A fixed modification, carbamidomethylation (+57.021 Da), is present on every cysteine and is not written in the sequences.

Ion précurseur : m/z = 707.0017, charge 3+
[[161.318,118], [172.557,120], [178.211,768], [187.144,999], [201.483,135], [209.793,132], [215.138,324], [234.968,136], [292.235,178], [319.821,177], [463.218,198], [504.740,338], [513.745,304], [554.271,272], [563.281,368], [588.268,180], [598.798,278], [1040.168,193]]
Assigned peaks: 463.22 b9 2+, 504.74 b10-H2O 2+, 513.75 b10 2+, 554.27 b11-H2O 2+, 563.28 b11 2+, 598.80 b12 2+
What it could be:
#1 HYRGPAGDATVASEK(gg)ESVM | 60%
#2 anything else | 40%
Neutral mass: 2117.983 Da

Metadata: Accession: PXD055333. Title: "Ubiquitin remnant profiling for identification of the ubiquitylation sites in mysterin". Organism(s): Homo sapiens. Experimental condition: strain: HEK293T; material: cells; genotype: mysterin RING finger and RZ finger mutant (H4014N/H4509A) overexpression; extract: K-ε-GG ubiquitin remnant peptide enrichment. Enzyme: trypsin. The peptide ions were fragmented by HCD; the mass spectrometer was Orbitrap Fusion Lumos.